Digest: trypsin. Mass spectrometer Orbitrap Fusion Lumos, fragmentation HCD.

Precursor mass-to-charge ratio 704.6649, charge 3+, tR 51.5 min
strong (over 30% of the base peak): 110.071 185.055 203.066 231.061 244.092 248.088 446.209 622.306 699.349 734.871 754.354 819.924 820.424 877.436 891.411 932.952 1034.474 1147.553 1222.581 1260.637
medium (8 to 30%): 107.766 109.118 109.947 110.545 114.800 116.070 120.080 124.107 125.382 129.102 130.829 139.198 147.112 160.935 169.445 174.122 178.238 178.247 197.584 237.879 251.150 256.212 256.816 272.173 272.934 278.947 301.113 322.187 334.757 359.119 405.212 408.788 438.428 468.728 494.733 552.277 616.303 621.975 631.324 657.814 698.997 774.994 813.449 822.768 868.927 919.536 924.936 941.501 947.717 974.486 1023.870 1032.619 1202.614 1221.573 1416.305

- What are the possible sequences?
  DDQDGLAHLLE(+14.02)HMAFNGSK - very likely, 90%

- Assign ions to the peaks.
  y1 = 147.112 | y4 = 405.212 | y5 = 552.277 | y7 = 754.354 | y8 = 891.411 | y8²⁺ = 446.209 | y9 = 1034.474 | y10 = 1147.553 | y11 = 1260.637 | y12²⁺ = 699.349 | y13²⁺ = 734.871 | y15²⁺ = 819.924 | y16²⁺ = 877.436 | b2 = 231.061 | b3 = 359.119 | b11 = 1221.573 | y1-H2O = 129.102 | y11-NH3²⁺ = 622.306 | y16-NH3²⁺ = 868.927 | y17-NH3²⁺ = 932.952 | a2 = 203.066 | internal DQ = 244.092 | internal HL = 251.150 | internal QDG = 301.113 | internal LAH = 322.187 | imm(H) = 110.071 | imm(F) = 120.080 | y15²⁺ iso1 = 820.424 | b11 iso1 = 1222.581

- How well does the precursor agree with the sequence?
  theoretical_mz=704.6653; error=-0.6 ppm.